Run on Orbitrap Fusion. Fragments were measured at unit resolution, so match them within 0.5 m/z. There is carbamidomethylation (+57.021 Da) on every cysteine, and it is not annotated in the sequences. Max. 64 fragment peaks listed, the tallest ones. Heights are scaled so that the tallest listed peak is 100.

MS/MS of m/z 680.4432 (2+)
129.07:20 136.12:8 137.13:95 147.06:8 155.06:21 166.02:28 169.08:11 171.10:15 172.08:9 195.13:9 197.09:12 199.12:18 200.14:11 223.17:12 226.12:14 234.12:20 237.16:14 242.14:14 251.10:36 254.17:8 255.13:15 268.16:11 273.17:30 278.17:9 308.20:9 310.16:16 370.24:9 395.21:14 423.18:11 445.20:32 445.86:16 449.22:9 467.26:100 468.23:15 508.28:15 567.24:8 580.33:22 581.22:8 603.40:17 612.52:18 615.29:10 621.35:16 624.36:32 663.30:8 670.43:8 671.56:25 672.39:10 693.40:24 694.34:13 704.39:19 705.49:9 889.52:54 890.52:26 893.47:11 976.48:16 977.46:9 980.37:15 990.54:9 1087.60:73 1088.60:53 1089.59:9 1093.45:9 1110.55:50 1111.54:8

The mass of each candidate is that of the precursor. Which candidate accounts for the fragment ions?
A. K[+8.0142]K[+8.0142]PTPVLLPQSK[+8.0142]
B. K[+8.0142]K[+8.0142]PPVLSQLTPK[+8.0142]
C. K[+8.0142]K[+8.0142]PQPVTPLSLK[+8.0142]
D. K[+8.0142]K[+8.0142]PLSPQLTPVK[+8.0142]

A. Ion types: b and y; matched: 14 for A, 9 for B, 10 for C and 9 for D.

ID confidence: very high
Annotation: 137.13 is y1-18 | 155.06 is y1 | 242.14 is y2 | 255.13 is b2-18 | 273.17 is b2 | 370.24 is b3 or y3 | 445.20 is y8^2 | 449.22 is y4-18 | 467.26 is y4 | 468.23 is y4 M+1 | 580.33 is y5 | 581.22 is y5 M+1 | 612.52 is y11^2 | 671.56 is precursor-18^2 | 693.40 is y6 | 694.34 is y6 M+1 | 889.52 is y8 | 890.52 is y8 M+1 | 893.47 is b8 | 990.54 is y9 | 1087.60 is y10 | 1088.60 is y10 M+1